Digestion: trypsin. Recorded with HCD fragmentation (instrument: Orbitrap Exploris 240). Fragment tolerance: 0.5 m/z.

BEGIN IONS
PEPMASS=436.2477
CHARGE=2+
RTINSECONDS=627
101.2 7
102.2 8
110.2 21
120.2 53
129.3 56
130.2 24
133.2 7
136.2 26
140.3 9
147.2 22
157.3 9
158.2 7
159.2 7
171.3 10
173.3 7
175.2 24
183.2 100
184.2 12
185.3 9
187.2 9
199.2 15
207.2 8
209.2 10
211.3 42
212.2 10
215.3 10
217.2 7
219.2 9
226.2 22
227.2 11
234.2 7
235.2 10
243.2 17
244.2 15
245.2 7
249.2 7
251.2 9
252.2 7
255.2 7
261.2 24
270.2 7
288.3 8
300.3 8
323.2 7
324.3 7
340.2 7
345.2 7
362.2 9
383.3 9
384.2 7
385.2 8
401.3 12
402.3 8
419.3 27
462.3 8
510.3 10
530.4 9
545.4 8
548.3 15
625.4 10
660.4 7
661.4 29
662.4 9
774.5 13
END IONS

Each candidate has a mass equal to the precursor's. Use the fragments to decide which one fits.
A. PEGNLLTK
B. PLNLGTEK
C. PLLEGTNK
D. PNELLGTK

C fits best. In terms of matched b and y ions, the counts are 4 for A, 5 for B, 10 for C and 5 for D.

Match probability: 99%
Peak labels:
m/z 129.3: y(1)-H2O
m/z 147.2: y(1)
m/z 183.2: a(2)
m/z 211.3: b(2)
m/z 243.2: y(2)-H2O
m/z 261.2: y(2)
m/z 324.3: b(3)
m/z 345.2: y(3)-NH3
m/z 362.2: y(3)
m/z 419.3: y(4)
m/z 510.3: b(5)
m/z 530.4: y(5)-H2O
m/z 548.3: y(5)
m/z 661.4: y(6)
m/z 662.4: y(6) isotope
m/z 774.5: y(7)